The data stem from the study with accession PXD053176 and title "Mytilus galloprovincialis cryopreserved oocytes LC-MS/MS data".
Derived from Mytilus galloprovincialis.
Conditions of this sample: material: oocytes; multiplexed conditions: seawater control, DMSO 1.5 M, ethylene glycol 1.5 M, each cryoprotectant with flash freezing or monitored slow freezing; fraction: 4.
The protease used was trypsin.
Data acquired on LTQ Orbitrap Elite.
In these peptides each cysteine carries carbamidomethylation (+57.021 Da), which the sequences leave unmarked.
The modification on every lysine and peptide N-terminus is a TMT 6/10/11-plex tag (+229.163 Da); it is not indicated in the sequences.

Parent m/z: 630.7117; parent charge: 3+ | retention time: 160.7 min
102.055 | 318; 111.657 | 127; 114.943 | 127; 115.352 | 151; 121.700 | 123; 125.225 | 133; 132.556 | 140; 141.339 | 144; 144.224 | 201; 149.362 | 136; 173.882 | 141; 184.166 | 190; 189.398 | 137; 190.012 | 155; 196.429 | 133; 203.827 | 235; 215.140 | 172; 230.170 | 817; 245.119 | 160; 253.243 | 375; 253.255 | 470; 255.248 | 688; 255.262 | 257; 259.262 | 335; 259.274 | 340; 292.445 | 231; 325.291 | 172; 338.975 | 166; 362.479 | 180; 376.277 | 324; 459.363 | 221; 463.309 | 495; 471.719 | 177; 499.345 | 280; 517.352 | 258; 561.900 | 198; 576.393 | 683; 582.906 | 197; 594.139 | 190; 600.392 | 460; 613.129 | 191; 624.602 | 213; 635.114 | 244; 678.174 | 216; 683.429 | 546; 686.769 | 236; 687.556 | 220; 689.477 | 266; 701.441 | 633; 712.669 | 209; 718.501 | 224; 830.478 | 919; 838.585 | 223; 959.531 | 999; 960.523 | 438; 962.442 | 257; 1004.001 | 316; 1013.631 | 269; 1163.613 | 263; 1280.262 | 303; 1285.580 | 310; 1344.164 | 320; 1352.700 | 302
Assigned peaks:
mz,ion
102.055,immonium E
230.170,whole tag
376.277,y1
463.309,y2
499.345,b3
576.393,y3
600.392,b4
683.429,b5-H2O
689.477,y4
701.441,b5
830.478,b6
959.531,b7
Candidate peptides:
- VGLTTEELELLSK (prob. 0.99)
Precursor error: +0.3 ppm
Explained intensity: 36%
Bond coverage: 9 of 12
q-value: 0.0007
Protein: Pseudouridylate synthase / pseudouridine kinase (MGAL_10B065941, A0A8B6EIR6)
Protein's organism: Mytilus galloprovincialis
Observed mass: 1889.113 Da